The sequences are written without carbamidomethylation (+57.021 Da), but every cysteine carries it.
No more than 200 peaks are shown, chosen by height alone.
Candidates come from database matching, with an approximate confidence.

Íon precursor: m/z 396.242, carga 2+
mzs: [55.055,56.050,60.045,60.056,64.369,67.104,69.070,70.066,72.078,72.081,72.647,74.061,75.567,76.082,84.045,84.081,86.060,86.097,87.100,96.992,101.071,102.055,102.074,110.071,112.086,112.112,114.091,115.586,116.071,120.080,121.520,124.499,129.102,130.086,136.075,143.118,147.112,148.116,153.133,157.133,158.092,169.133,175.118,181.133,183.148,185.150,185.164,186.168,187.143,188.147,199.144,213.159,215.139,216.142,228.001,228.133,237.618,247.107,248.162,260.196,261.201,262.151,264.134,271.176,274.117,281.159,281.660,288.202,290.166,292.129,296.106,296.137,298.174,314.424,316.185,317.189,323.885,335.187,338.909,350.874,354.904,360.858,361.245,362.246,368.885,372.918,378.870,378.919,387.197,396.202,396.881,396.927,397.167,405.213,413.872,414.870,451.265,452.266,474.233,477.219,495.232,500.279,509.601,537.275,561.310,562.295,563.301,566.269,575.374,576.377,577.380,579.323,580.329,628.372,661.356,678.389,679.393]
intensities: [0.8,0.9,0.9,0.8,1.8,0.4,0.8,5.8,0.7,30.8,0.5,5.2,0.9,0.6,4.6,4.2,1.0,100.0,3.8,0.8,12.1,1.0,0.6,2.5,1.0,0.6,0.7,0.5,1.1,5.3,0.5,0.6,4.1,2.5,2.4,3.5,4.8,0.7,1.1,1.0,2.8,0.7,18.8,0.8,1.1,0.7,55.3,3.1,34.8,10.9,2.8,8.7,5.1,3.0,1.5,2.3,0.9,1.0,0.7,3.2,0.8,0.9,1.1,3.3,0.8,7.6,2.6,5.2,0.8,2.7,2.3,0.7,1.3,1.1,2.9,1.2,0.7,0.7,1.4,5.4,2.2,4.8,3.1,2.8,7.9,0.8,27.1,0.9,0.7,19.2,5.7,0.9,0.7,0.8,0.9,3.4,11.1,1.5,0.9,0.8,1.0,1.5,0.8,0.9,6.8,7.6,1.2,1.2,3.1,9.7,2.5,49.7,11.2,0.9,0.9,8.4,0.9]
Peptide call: LVNPQSK[Label:13C(6)], probability 0.40
Measured neutral mass: 790.469 Da
Ions assigned: 60.045 = immonium S | 70.066 = immonium P | 72.081 = immonium V | 84.045 = immonium Q-17 | 86.097 = immonium L/I | 87.100 = immonium L/I isotope | 101.071 = immonium Q | 102.074 = immonium Q isotope | 153.133 = y1 | 185.164 = a2 | 186.168 = a2 isotope | 213.159 = b2 | 281.159 = y5-18(2+) | 281.660 = y5-18(2+) isotope | 290.166 = y5(2+) | 561.310 = y5-18 | 562.295 = y5-17 | 563.301 = y5-17 isotope | 579.323 = y5 | 580.329 = y5 isotope | 661.356 = y6-17 | 678.389 = y6 | 679.393 = y6 isotope

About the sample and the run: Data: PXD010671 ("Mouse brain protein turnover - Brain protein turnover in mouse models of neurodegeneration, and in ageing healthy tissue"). The sample was prepared from Mus musculus. Sample conditions: medium: heavy lysine (13C6-lysine) diet. The digestion used trypsin. Instrument = Q Exactive; fragmentation = HCD.